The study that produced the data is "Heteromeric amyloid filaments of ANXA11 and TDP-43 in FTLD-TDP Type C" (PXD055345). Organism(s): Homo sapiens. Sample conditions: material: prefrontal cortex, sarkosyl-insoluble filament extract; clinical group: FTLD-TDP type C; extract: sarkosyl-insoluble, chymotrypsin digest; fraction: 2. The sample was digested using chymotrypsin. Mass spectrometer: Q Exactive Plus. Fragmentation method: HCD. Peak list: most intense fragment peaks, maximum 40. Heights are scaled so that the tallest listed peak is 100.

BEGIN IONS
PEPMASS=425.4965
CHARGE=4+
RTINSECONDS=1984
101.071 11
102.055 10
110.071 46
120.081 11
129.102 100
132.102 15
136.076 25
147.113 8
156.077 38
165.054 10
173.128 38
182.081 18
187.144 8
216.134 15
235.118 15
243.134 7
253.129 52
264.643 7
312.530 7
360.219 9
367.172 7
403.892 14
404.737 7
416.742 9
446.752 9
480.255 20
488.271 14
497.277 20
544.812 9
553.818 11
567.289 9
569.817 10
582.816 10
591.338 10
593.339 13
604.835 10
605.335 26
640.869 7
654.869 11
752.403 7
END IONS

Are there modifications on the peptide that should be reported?
Negative.

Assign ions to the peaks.
156.077 y1 +H, 253.129 y2 +P, 367.172 y3 +N, 480.255 y4 +L, 593.339 y5 +I, 216.134 b2 +SK, 446.752 b8^2+, 497.277 b9^2+ +T, 553.818 b10^2+ +I, 235.118 y2-18, 264.643 b5-17^2+, 488.271 b9-18^2+, 544.812 b10-18^2+, 110.071 imm H

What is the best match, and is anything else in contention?
SKSNKPIHTIILNPH
Chance of being right: 99%

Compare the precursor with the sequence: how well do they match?
m/z calculated: 425.4967. Resulting error: -0.5 ppm.

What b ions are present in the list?
b2, b8, b9 and b10.